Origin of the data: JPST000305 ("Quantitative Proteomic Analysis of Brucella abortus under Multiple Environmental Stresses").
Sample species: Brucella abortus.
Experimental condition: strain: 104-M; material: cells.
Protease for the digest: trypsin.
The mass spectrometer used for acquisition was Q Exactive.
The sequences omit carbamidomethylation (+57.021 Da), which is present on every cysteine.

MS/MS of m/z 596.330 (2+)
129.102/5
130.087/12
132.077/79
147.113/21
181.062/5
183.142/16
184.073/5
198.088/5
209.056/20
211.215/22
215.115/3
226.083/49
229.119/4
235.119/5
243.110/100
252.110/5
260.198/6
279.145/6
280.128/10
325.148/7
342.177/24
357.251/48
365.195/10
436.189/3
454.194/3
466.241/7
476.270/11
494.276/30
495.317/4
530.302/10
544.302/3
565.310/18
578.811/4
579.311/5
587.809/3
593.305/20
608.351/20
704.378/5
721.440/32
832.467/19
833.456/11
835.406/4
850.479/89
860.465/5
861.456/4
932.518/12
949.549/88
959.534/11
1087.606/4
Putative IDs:
1. NQVELNHPIK, almost certain, 99%
Formula: C52H86N16O16
Calculated mass: 1190.6408 Da
Share of listed intensity explained: 66%
Bonds covered: 7 of 9
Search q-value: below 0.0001
Source protein: Large ribosomal subunit protein bL9 (rplI, Q57ER5)
Location: 112-121
Organism: Brucella abortus
Measured neutral mass: 1190.645 Da
Interpreted peaks:
129.102/5 "y_1-H2O"
130.087/12 "y_1-NH3"
132.077/79 "?"
147.113/21 "y_1"
181.062/5 "?"
183.142/16 "?"
184.073/5 "?"
198.088/5 "?"
209.056/20 "?"
211.215/22 "?"
215.115/3 "a_2"
226.083/49 "b_2-NH3"
229.119/4 "internal VE"
235.119/5 "internal HP"
243.110/100 "b_2"
252.110/5 "internal NH"
260.198/6 "y_2"
279.145/6 "?"
280.128/10 "?"
325.148/7 "b_3-NH3"
342.177/24 "b_3"
357.251/48 "y_3"
365.195/10 "internal LNH"
436.189/3 "?"
454.194/3 "b_4-NH3"
466.241/7 "?"
476.270/11 "?"
494.276/30 "?"
495.317/4 "?"
530.302/10 "y_9-H2O++"
544.302/3 "?"
565.310/18 "?"
578.811/4 "?"
579.311/5 "?"
587.809/3 "parent-NH3++"
593.305/20 "?"
608.351/20 "y_5"
704.378/5 "?"
721.440/32 "y_6"
832.467/19 "y_7-H2O"
833.456/11 "y_7-NH3"
835.406/4 "b_7"
850.479/89 "y_7"
860.465/5 "?"
861.456/4 "?"
932.518/12 "y_8-NH3"
949.549/88 "y_8"
959.534/11 "?"
1087.606/4 "?"